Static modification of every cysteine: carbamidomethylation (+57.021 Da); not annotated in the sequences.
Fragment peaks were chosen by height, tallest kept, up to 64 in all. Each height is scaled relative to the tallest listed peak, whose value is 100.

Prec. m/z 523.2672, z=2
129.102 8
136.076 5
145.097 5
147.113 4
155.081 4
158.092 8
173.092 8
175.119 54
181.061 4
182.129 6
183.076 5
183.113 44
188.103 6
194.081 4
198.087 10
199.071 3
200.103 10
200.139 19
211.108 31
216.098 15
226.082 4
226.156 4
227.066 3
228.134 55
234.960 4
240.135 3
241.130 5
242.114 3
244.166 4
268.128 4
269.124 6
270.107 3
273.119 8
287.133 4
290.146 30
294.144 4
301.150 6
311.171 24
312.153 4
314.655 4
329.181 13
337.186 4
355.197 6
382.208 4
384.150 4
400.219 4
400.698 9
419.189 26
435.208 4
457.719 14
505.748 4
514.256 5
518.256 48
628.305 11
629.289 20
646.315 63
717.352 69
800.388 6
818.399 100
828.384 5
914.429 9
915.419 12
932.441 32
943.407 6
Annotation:
y1 +R: 175.119
y2 +D: 290.146
y3 +E: 419.189
y4 +V: 518.256
y5 +Q: 646.315
y6 +A: 717.352
y7 +T: 818.399
y8 +N: 932.441
b2 +LN: 228.134
b3 +T: 329.181
b4 +A: 400.219
y1-NH3: 158.092
y2-NH3: 273.119
y5-H2O: 628.305
y5-NH3: 629.289
y5-H2O^2: 314.655
y7-H2O: 800.388
y7-H2O^2: 400.698
y8-H2O: 914.429
y8-NH3: 915.419
y8-H2O^2: 457.719
b2-NH3: 211.108
b3-H2O: 311.171
b3-NH3: 312.153
b4-H2O: 382.208
a2: 200.139
p-H2O^2: 514.256
int. TA-CO: 145.097
int. TA-H2O: 155.081
int. TA: 173.092
int. NT-CO: 188.103
int. NT-H2O: 198.087
int. AQ: 200.103
int. NT: 216.098
int. NTA-H2O: 269.124
int. NTA: 287.133
int. TAQ: 301.150
Interpretation: LNTAQVEDR - confident, 99%
Mods: none
Theoretical neutral mass: 1044.5200 Da
Mass error: -0.1 ppm
Share of listed intensity explained: 83%
Backbone bonds with an ion: 8 of 8
Protein match: Pyruvate carboxylase (MGAL_10B041924, A0A8B6G4G5)
Residues: 492-500
Measured neutral mass: 1044.520 Da
Order not shown by the fragments: none

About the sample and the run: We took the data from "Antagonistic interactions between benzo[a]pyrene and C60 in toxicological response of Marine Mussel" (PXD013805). The sample originates from Mytilus galloprovincialis. Sample details: material: digestive gland. Proteins were subjected to digestion with trypsin. Instrument | LTQ Orbitrap Velos.